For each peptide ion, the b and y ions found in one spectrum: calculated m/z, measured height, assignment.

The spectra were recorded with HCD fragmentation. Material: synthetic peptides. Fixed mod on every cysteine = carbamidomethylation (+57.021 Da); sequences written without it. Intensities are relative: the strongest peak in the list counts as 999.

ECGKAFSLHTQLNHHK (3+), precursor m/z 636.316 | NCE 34
[147.113,999] <y1>,[284.172,999] <y2>,[290.081,428] <b2>,[421.231,285] <y3>,[447.213,250] <b8^2>,
[507.765,285] <y8^2>,[535.274,357] <y4>,[607.823,214] <y10^2>,[648.358,143] <y5>,[681.357,392] <y11^2>,
[693.302,250] <b6>,[716.876,606] <y12^2>,[809.434,749] <y14^2>,[812.388,285] <b14^2>,[877.464,963] <y7>,
[880.918,285] <b15^2>,[893.419,321] <b8>,[1014.523,321] <y8>,[1127.607,143] <y9>,[1214.639,143] <y10>

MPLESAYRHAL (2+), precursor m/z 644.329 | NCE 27
[132.102,70] <y1>,[203.139,20] <y2>,[229.101,60] <b2>,[342.185,190] <b3>,[471.227,110] <b4>,
[473.741,30] <y8^2>,[496.299,40] <y4>,[530.283,120] <y9^2>,[543.263,160] <b9^2>,[578.809,999] <y10^2>,
[659.362,100] <y5>,[730.399,110] <y6>,[817.432,330] <y7>,[946.474,320] <y8>,[948.461,50] <b8>,
[1059.558,250] <y9>,[1085.520,30] <b9>,[1156.611,130] <y10>

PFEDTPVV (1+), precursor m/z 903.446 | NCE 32
[217.155,60] <y2>,[245.128,699] <b2>,[314.207,589] <y3>,[374.171,649] <b3>,[415.255,160] <y4>,
[489.198,999] <b4>,[590.246,579] <b5>,[687.298,180] <b6>,[786.367,100] <b7>

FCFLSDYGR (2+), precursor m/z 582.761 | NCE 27
[232.140,20] <y2>,[308.106,450] <b2>,[395.204,140] <y3>,[455.175,140] <b3>,[509.227,110] <y8^2>,
[510.231,60] <y4>,[568.259,20] <b4>,[597.263,390] <y5>,[710.347,360] <y6>,[857.415,999] <y7>,
[1017.446,70] <y8>

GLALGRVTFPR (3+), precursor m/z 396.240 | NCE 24
[171.113,90] <b2>,[242.150,30] <b3>,[416.743,130] <y7^2>,[473.285,220] <y8^2>,[508.804,999] <y9^2>

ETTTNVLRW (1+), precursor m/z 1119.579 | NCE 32
[361.198,150] <y2>,[547.236,190] <b5>,[646.304,420] <b6>,[687.394,120] <y5>,[889.489,340] <y7>,
[915.489,999] <b8>,[990.537,649] <y8>

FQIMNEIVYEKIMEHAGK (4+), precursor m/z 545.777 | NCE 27
[147.113,10] <y1>,[204.134,30] <y2>,[275.171,40] <y3>,[276.134,320] <b2>,[389.218,100] <b3>,
[402.538,30] <y10^3>,[412.230,40] <y4>,[435.560,100] <y11^3>,[457.250,70] <y8^2>,[473.255,30] <y12^3>,
[520.259,40] <b4>,[521.771,80] <y9^2>,[541.273,40] <y5>,[554.284,20] <y14^3>,[597.964,60] <y15^3>,
[603.303,529] <y10^2>,[634.302,60] <b5>,[635.658,110] <y16^3>,[652.837,999] <y11^2>,[672.313,110] <y6>,
[709.379,180] <y12^2>,[763.344,280] <b6>,[773.900,80] <y13^2>,[785.397,70] <y7>,[830.922,350] <y14^2>,
[876.428,40] <b7>,[896.442,170] <y15^2>,[913.492,40] <y8>,[1042.535,30] <y9>,[1205.598,10] <y10>